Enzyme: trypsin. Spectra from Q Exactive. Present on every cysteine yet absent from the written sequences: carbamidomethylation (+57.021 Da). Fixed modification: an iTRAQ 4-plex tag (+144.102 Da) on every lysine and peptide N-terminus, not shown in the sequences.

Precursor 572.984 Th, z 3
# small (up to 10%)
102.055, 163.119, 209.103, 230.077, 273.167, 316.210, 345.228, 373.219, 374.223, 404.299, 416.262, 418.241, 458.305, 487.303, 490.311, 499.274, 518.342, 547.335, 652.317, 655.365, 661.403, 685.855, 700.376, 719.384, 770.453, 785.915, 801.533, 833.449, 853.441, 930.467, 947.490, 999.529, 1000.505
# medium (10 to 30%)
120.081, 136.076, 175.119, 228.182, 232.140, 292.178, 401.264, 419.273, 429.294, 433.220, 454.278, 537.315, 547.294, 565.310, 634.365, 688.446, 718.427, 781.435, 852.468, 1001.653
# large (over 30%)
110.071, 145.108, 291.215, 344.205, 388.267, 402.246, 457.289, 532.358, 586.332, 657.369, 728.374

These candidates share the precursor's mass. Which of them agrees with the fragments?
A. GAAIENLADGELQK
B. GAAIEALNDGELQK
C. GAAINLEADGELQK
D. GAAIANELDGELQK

B

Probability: 99%
Assigned peaks:
  291.215 y_1+ +K
  419.273 y_2+ +Q
  532.358 y_3+ +L
  661.403 y_4+ +E
  718.427 y_5+ +G
  833.449 y_6+ +D
  947.490 y_7+ +N
  273.167 b_2+ +GA
  344.205 b_3+ +A
  457.289 b_4+ +I
  586.332 b_5+ +E
  657.369 b_6+ +A
  770.453 b_7+ +L
  999.529 b_9+ +ND
  401.264 y_2-H2O+
  402.246 y_2-NH3+
  930.467 y_7-NH3+
  316.210 a_3+
  429.294 a_4+
  230.077 internal-ND
  102.055 imm. E
  145.108 tag ion